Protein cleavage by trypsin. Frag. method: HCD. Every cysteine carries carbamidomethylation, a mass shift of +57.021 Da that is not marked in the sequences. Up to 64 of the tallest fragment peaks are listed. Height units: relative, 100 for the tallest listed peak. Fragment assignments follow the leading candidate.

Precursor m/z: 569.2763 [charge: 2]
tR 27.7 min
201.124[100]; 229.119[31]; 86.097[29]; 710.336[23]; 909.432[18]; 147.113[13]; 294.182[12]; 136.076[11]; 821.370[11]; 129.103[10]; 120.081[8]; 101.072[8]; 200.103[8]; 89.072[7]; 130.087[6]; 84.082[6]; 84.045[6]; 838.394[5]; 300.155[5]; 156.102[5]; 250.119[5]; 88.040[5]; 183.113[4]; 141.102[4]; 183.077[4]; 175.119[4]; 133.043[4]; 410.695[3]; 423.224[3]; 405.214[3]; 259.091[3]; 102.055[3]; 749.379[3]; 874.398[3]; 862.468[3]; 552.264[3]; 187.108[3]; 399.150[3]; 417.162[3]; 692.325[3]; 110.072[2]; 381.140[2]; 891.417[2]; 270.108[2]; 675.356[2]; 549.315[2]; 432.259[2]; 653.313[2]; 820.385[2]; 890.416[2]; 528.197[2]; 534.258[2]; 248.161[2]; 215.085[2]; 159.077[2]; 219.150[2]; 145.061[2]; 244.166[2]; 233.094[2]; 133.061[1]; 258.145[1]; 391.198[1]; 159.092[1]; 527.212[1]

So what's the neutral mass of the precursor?
The value is 1136.538 Da, the product of (m/z − 1.00728) and 2.

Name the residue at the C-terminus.
That is lysine (K).

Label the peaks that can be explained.
84.05,immonium E-H2O
84.08,immonium K-NH3
86.10,immonium L/I
88.04,a1
101.07,immonium Q
102.06,immonium E
120.08,immonium F
129.10,y1-H2O
130.09,y1-NH3
147.11,y1
159.08,internal-GT
200.10,internal-AQ
201.12,a2
229.12,b2
259.09,internal-EE
294.18,y2
300.16,b3
405.21,y3-H2O
410.70,y7-H2O++
417.16,internal-GTEE
423.22,y3
534.26,y4-H2O
552.26,y4
653.31,y5
692.33,y6-H2O
710.34,y6
820.39,y7-H2O
821.37,y7-NH3
838.39,y7
891.42,y8-H2O
909.43,y8

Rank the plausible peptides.
DIAQGTEEFK (confidence 99%)